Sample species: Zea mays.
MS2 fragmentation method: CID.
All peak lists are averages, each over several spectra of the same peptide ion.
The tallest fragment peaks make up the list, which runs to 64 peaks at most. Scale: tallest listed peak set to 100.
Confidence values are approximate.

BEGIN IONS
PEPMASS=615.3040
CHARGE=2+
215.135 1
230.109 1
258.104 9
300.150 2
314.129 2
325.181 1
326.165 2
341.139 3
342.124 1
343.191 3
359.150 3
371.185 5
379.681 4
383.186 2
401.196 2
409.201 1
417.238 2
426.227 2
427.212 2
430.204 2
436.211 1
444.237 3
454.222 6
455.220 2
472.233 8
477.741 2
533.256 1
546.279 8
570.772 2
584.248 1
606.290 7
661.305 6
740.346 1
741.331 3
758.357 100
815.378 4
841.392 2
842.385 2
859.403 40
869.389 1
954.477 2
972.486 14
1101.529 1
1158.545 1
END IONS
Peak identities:
417.238: y3 +LER
546.279: y4 +E
661.305: y5 +D
758.357: y6 +P
379.681: y6^2+
859.403: y7 +T
430.204: y7^2+
972.486: y8 +L
1101.529: y9 +E
1158.545: y10 +G
258.104: b3 +AGE
371.185: b4 +L
472.233: b5 +T
740.346: y6-H2O
741.331: y6-NH3
841.392: y7-H2O
954.477: y8-H2O
477.741: y8-H2O^2+
570.772: y10-H2O^2+
454.222: b5-H2O
230.109: a3
343.191: a4
444.237: a5
606.290: p-H2O^2+
215.135: internal LT
300.150: internal GEL
314.129: internal TPD
342.124: internal PDE
401.196: internal GELT
427.212: internal LTPD
584.248: internal PDELE
455.220: b5-H2O isotope
Best hit: AGELTPDELER
ID confidence: 0.99
Competing matches: n/a
Mods: none
Elemental formula: C51H84N14O21
Calculated monoisotopic mass: 1228.5935 Da
Matched intensity: 91%
Backbone bonds with an ion: 8 of 10
Order not shown by the fragments: L9-R11